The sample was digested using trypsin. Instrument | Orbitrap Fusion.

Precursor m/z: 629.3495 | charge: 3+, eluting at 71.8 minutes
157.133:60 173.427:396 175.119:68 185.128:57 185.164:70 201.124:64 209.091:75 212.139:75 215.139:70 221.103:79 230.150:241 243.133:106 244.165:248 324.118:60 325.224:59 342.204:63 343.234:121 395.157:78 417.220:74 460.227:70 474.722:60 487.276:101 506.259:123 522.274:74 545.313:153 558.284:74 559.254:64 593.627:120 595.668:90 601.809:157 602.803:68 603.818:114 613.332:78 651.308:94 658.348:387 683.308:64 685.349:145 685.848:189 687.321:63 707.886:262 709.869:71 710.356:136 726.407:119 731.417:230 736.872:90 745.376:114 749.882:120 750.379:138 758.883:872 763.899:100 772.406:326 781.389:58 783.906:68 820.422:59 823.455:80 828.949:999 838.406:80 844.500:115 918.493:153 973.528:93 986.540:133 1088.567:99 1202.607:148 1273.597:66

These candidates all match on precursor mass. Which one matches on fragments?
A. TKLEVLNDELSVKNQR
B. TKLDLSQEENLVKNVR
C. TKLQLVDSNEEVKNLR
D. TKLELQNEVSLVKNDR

Option A. b and y ions with a match: 15 for A, 7 for B, 6 for C and 6 for D.

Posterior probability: 99%
Annotated peaks: 828.949 (y14^2); 658.348 (y11^2); 772.406 (y13^2); 707.886 (y12^2); 230.150 (b2); 731.417 (y6); 601.809 (y10^2); 545.313 (y4); 1202.607 (y10); 343.234 (b3); 726.407 (b13-H2O^2); 844.500 (y7); 243.133 (int(LE)); 487.276 (y8^2); 763.899 (y13-NH3^2); 1088.567 (y9); 595.668 (y15^3); 212.139 (b2-H2O); 417.220 (y3); 215.139 (int(LE-CO)); 175.119 (y1); 201.124 (int(LS)); 342.204 (int(LEV)); 325.224 (b3-H2O)